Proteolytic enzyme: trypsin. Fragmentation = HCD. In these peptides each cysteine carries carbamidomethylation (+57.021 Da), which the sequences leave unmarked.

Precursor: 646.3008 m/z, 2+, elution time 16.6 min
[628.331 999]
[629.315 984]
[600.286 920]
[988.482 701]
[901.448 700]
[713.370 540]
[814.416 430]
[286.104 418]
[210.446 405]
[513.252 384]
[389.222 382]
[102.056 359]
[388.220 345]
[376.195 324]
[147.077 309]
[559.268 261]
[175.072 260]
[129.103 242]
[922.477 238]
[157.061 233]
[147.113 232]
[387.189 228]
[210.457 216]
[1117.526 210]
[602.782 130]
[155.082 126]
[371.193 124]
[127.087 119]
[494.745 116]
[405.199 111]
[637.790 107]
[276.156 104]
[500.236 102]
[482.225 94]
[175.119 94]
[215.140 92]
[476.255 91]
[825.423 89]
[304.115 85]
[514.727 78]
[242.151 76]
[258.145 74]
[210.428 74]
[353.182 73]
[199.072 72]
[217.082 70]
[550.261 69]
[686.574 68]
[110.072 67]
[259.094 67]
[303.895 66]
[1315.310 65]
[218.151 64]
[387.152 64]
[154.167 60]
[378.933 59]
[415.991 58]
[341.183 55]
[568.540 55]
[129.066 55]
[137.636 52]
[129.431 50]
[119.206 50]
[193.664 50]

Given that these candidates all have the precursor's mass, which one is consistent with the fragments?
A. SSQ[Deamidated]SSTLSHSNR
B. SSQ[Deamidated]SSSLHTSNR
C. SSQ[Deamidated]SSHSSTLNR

SSQ[Deamidated]SSTLSHSNR, option A. b and y ions that find a matching peak: 14 for A, 11 for B and 10 for C.

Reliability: 99%
Labelled peaks: 110.07 imm(H), 147.08 a2, 157.06 b2-H2O, 175.07 b2, 175.12 y1, 199.07 SQ[Deamidated]-H2O internal, 215.14 TL internal, 217.08 SQ[Deamidated] internal, 286.10 b3-H2O, 304.12 b3, 376.20 y3, 494.75 y9++, 513.25 y4, 550.26 y10-H2O++, 559.27 y10++, 600.29 y5, 602.78 y11++, 637.79 prec-NH3++, 713.37 y6, 814.42 y7, 901.45 y8, 988.48 y9, 1117.53 y10